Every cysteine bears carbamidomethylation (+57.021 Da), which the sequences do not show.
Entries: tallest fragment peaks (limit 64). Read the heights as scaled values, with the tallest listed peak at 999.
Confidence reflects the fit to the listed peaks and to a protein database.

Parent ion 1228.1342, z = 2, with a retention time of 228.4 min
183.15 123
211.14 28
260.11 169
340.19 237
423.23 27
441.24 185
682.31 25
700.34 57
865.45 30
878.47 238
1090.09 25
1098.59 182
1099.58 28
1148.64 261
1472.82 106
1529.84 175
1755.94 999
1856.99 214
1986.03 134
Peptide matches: {"VCPIETPEGPNIGLINSLAAYAR": 0.90}
Elemental formula: C108H175N29O34S
Monoisotopic mass: 2454.2577 Da
Mass error: -1.6 ppm
Intensity explained: 97%
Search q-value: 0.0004
Source protein: DNA-directed RNA polymerase subunit beta (rpoB, Q88QP2)
Protein positions: 563-585
Peak annotations: int(PI-CO) at 183.15, int(PI) at 211.14, b2+ at 260.11, int(PIE) at 340.19, int(PIET) at 441.24, b6+ at 700.34, y8+ at 865.45, y17++ at 878.47, y21++ at 1098.59, y11+ at 1148.64, y14+ at 1472.82, y15+ at 1529.84, y17+ at 1755.94, y18+ at 1856.99, y19+ at 1986.03

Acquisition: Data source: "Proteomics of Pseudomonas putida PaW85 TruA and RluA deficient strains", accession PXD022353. The sample was taken from Pseudomonas putida KT2440. Experimental condition: strain: PaW85 (KT2440 isogenic); material: whole cells; genotype: truA deletion; medium: M9 glucose + casamino acids; time: mid-log phase. Digestion protease: trypsin. What were the spectra measured on? LTQ Orbitrap XL.